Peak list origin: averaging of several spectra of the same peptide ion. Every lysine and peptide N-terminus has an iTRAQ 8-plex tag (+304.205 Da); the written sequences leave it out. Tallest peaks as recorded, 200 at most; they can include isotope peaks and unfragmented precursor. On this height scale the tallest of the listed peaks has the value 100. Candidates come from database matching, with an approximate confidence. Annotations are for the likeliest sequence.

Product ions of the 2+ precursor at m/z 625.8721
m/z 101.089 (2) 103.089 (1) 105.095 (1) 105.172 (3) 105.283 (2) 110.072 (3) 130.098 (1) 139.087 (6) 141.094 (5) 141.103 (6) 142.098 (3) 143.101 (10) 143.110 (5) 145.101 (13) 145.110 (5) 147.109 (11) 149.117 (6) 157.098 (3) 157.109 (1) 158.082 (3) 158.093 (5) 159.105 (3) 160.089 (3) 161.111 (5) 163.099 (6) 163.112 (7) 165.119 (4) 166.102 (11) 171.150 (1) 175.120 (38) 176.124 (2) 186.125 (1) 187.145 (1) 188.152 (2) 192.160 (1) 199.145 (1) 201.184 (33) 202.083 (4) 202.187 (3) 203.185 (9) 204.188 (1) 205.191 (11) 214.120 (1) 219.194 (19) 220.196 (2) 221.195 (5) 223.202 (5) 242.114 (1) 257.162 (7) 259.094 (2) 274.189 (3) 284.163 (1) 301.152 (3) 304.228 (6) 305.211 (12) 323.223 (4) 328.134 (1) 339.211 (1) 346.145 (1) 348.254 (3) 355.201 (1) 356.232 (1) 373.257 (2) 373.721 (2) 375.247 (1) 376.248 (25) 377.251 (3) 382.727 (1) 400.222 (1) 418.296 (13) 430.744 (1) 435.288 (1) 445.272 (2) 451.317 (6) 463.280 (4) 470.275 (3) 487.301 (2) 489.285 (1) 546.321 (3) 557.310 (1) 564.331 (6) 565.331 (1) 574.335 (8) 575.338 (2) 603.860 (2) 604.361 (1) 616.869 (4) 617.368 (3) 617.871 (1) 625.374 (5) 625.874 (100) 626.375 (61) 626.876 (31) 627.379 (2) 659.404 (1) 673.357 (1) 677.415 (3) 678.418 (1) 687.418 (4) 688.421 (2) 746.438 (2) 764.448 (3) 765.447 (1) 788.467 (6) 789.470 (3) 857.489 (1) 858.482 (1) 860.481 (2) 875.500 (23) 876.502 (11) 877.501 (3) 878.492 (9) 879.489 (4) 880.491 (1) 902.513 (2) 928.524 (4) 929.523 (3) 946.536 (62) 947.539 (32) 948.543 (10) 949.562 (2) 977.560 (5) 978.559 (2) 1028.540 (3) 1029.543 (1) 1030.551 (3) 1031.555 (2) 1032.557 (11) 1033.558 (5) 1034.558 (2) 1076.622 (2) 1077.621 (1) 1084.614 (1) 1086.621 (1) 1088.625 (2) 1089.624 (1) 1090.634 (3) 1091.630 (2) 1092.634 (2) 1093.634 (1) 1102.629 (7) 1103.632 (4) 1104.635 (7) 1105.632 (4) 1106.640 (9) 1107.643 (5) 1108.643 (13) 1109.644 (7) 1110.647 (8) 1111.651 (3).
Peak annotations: 175.12 y1+ +R; 274.19 y2+ +V; 373.26 y3+ +V; 487.30 y4+ +N; 574.34 y5+ +S; 687.42 y6+ +I; 788.47 y7+ +T; 875.50 y8+ +S; 376.25 b1+ +A; 463.28 b2+ +S; 564.33 b3+ +T; 677.42 b4+ +I; 764.45 b5+ +S; 878.49 b6+ +N; 977.56 b7+ +V; 1076.62 b8+ +V; 157.11 y1-H2O+; 158.09 y1-NH3+; 257.16 y2-NH3+; 356.23 y3-NH3+; 470.28 y4-NH3+; 557.31 y5-NH3+; 857.49 y8-H2O+; 445.27 b2-H2O+; 546.32 b3-H2O+; 659.40 b4-H2O+; 746.44 b5-H2O+; 860.48 b6-H2O+; 348.25 a1+; 435.29 a2+; 949.56 a7+; 616.87 prec-H2O++; 625.87 prec++; 301.15 int. SNV; 400.22 int. SNVV; 305.21 cleaved tag; 176.12 y1+ iso1; 377.25 b1+ iso1; 565.33 b3+ iso1; 575.34 y5+ iso1; 617.37 prec-H2O++ iso1; 617.87 prec-H2O++ iso2; 626.38 prec++ iso1; 626.88 prec++ iso2; 627.38 prec++ iso3; 678.42 b4+ iso1; 688.42 y6+ iso1; 765.45 b5+ iso1; 789.47 y7+ iso1; 858.48 y8-H2O+ iso1; 876.50 y8+ iso1; 877.50 y8+ iso2; 879.49 b6+ iso1; 880.49 b6+ iso2; 978.56 b7+ iso1; 1077.62 b8+ iso1
Ranking:
* ASTISNVVR, 99%
Theoretical neutral mass: 1249.7297 Da
Protein's organism: Escherichia coli
Residues whose order the peaks leave open: none

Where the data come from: Taxonomy: Escherichia coli. Precursor fragmentation: HCD.